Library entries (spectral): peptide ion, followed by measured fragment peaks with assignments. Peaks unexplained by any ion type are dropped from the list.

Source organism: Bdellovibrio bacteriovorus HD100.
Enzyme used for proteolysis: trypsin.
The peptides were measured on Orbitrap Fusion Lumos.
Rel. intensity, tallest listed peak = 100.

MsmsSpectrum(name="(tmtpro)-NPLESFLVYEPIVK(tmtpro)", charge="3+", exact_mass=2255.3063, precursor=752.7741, ms2=[(120.081,26,"imm(F)"),(136.075,9,"imm(Y)"),(183.149,15,"PL-CO internal"),(211.144,16,"PL internal"),(380.767,13,"y4(2+)"),(419.256,33,"b1"),(451.318,53,"y1"),(550.387,59,"y2"),(629.393,25,"b3"),(663.470,15,"y3"),(758.434,18,"b4"),(760.522,100,"y4"),(827.453,50,"b5-H2O"),(845.469,28,"b5"),(974.525,15,"b6-H2O"),(992.534,27,"b6"),(1052.630,11,"y6"),(1105.619,23,"b7")])
Confidence in the match: firm

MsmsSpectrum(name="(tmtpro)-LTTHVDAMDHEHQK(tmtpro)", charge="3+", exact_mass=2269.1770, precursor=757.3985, ms2=[(305.215,36,"intact tag"),(358.723,34,"y3(2+)"),(379.229,45,"b4(2+)"),(390.306,19,"a1"),(418.300,39,"b1"),(451.319,99,"y1"),(486.277,40,"b6(2+)"),(491.773,63,"y5(2+)"),(519.340,23,"b2"),(521.796,42,"b7(2+)"),(579.378,91,"y2"),(620.394,40,"b3"),(644.829,64,"b9(2+)"),(650.325,44,"y8(2+)"),(707.842,38,"y9(2+)"),(713.356,43,"b10(2+)"),(716.437,100,"y3"),(777.878,60,"b11(2+)"),(846.409,30,"b12(2+)"),(856.519,23,"b5"),(971.544,43,"b6"),(1097.557,32,"y6"),(1288.658,44,"b9"),(1414.661,29,"y9")])
Confidence in the match: firm

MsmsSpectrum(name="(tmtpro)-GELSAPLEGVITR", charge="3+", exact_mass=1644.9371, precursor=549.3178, ms2=[(175.119,14,"y1"),(183.149,37,"PL-CO internal"),(211.144,16,"PL internal"),(276.167,6,"y2"),(305.214,12,"intact tag"),(340.186,10,"PLE internal"),(362.237,8,"b1"),(389.251,14,"y3"),(442.764,19,"y8(2+)"),(491.278,67,"b2"),(545.340,71,"y5"),(576.365,10,"a3"),(604.364,36,"b3"),(656.367,11,"y6-H2O"),(673.383,55,"b4-H2O"),(674.383,100,"y6"),(691.392,45,"b4"),(744.419,18,"b5-H2O"),(762.433,50,"b5"),(787.466,56,"y7"),(884.519,73,"y8")])
Confidence in the match: firm

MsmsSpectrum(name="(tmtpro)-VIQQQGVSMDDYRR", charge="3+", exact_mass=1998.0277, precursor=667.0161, ms2=[(175.119,43,"y1"),(242.150,8,"IQ internal"),(247.645,65,"y3(2+)"),(257.124,9,"QQ internal"),(305.159,36,"y4(2+)"),(370.207,6,"IQQ internal"),(376.289,16,"a1"),(404.283,92,"b1"),(471.708,10,"y7(2+)"),(477.257,17,"y3-NH3"),(494.283,36,"y3"),(517.367,100,"b2"),(549.755,7,"y9(2+)"),(592.284,14,"y4-NH3"),(609.310,31,"y4"),(645.426,63,"b3"),(661.346,15,"parent-NH3(3+)"),(661.676,31,"parent-NH3(3+)+i"),(707.312,10,"y5-NH3"),(741.841,8,"y12(2+)"),(773.484,28,"b4"),(798.380,11,"y13(2+)"),(798.884,20,"y13(2+)+i"),(838.354,9,"y6-NH3"),(925.384,35,"y7-NH3"),(1024.449,5,"y8-NH3"),(1080.482,7,"y9-H2O"),(1081.475,27,"y9-NH3"),(1098.498,12,"y9"),(1209.539,10,"y10-NH3"),(1337.590,6,"y11-NH3"),(1338.585,7,"y11-NH3+i")])
Confidence in the match: firm

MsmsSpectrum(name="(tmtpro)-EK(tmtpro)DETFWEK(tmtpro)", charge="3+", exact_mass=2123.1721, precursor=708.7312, ms2=[(305.214,42,"intact tag"),(434.257,22,"b1"),(451.319,100,"y1"),(491.296,65,"b3(2+)"),(555.818,38,"b4(2+)"),(562.347,8,"y2-H2O"),(580.362,65,"y2"),(606.342,58,"b5(2+)"),(679.874,45,"b6(2+)"),(702.726,15,"parent-H2O(3+)"),(766.441,66,"y3"),(772.915,21,"b7(2+)"),(837.433,32,"b8(2+)"),(845.970,16,"y8(2+)"),(1014.557,23,"y5"),(1143.600,24,"y6"),(1211.665,12,"b5"),(1358.737,12,"b6")])
Confidence in the match: firm